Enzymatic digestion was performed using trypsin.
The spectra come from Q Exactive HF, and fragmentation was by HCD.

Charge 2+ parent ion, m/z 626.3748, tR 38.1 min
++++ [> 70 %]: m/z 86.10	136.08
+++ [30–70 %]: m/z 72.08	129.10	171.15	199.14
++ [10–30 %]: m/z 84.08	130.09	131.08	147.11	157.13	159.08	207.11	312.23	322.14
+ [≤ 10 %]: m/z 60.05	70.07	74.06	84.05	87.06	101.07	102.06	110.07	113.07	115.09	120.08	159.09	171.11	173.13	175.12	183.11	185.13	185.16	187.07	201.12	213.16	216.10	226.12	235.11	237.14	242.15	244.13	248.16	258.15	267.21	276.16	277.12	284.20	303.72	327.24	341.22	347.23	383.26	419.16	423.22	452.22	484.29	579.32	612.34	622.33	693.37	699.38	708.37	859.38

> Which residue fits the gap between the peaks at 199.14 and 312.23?
Delta = 113.09; match: leucine or isoleucine (L/I) (residue mass 113.08).

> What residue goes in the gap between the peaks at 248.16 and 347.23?
Spacing 99.07 -> valine (V), residue mass 99.07.

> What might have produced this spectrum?
VVLAGLSQHVTK
Estimated confidence: confident, 99%

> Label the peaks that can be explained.
86.10 [L/I immonium]; 199.14 [b2]; 171.15 [a2]; 72.08 [V immonium]; 129.10 [y1-18]; 312.23 [b3]; 147.11 [y1]; 84.08 [K-17 immonium]; 157.13 [internal LA-28]; 130.09 [y1-17]; 185.13 [internal LA]; 248.16 [y2]; 201.12 [internal LS]; 242.15 [internal LAG]; 699.38 [y6]; 101.07 [Q immonium]; 484.29 [y4]; 185.16 [internal VL-28]; 110.07 [H immonium]; 74.06 [T immonium]; 60.05 [S immonium]; 173.13 [internal LS-28]; 284.20 [internal VLA]; 213.16 [internal VL]; 183.11 [internal LS-18]; 84.05 [Q-17 immonium]; 347.23 [y3]; 383.26 [b4]; 452.22 [internal SQHV]; 237.14 [internal HV]; 258.15 [internal GLS]; 341.22 [internal VLAG]; 612.34 [y5]; 216.10 [internal SQ]; 171.11 [internal GL]

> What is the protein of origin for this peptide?
Glycosyltransferase involved in cell wall bisynthesis (RfaB) (R53137_KAKDMLNK_00289, A0ABN9YKS3), residues 361 to 372 (other genes whose proteins hold it: 1).

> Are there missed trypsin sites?
Missed cleavages: none.

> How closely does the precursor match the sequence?
The deviation from the calculated m/z of 626.3746 is +0.3 ppm.

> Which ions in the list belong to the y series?
y1, y2, y3, y4, y5 and y6.